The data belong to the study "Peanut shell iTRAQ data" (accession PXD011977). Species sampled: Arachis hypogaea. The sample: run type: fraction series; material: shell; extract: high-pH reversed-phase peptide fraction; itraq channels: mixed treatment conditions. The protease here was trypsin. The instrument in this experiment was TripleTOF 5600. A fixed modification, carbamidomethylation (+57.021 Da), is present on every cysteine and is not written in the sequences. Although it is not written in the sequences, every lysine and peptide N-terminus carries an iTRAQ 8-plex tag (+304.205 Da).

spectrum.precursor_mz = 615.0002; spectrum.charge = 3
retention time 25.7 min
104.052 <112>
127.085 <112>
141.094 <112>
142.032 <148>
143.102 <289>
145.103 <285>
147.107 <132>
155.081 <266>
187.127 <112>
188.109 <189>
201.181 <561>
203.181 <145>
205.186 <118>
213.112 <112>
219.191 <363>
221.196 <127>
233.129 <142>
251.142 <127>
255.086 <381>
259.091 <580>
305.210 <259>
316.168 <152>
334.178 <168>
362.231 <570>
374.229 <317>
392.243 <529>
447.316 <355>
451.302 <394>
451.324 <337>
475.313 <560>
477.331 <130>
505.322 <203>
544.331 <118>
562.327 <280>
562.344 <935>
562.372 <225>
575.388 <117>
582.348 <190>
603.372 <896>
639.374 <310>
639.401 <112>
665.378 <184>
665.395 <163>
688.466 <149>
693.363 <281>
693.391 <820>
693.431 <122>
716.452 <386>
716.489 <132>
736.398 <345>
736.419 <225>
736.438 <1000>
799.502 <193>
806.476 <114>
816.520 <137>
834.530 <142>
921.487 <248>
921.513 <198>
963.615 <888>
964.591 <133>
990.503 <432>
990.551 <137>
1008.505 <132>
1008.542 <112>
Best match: SIGMIDSVPGMK
Confidence: confident
Other possibilities: none close
Elemental formula: C66[13C]14H139N19[15N]2O23S2; Theoretical neutral mass: 1842.0205 Da; Protein match: Thiamine thiazole synthase, chloroplastic (THI1, A0A445DZE5); Organism: Arachis hypogaea; Order not shown by the fragments: none
Peak labels: imm(M) at 104.052, b1 at 392.243, y1 at 451.324, a2 at 477.331, b2 at 505.322, b3-H2O at 544.331, b3 at 562.344, y2 at 582.348, y3 at 639.374, a4 at 665.395, b4 at 693.391, y4 at 736.438, b5 at 806.476, b6 at 921.513, b7 at 1008.542